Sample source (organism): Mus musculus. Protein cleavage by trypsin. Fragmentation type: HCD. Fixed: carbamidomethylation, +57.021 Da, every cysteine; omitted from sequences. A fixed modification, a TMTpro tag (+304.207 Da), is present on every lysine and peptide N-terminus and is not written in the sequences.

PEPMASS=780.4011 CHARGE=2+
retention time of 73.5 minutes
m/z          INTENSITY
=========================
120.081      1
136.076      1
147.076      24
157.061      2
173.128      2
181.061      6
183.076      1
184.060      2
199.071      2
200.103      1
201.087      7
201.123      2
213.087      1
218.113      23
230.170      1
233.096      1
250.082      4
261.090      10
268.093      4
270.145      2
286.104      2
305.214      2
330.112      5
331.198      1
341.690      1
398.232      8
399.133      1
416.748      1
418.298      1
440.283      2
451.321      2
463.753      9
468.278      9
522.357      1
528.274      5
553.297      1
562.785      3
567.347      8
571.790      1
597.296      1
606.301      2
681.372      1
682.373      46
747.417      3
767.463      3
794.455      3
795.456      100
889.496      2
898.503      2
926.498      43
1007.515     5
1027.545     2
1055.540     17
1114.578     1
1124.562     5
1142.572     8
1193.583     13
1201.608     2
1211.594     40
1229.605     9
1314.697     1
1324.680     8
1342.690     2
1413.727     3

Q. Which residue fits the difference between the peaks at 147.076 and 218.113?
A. Gap of 71.037 observed, consistent with residue mass 71.037 for alanine (A).

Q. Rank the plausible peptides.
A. YVDLMESSIAQ, secure

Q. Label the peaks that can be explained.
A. imm Y 136.076; y1 147.076; internal SI-CO 173.128; y2-H2O 200.103; y2-NH3 201.087; internal SI 201.123; y2 218.113; internal ME-CO 233.096; internal ME 261.090; cleaved tag 305.214; y3 331.198; a1 440.283; b1 468.278; b2 567.347; b3 682.373; a4 767.463; b4 795.456; a5 898.503; b5 926.498; a6 1027.545; b6 1055.540; a7 1114.578; b7-H2O 1124.562; b7 1142.572; a8 1201.608; b8-H2O 1211.594; b8 1229.605; a9 1314.697; b9-H2O 1324.680; b9 1342.690; b10 1413.727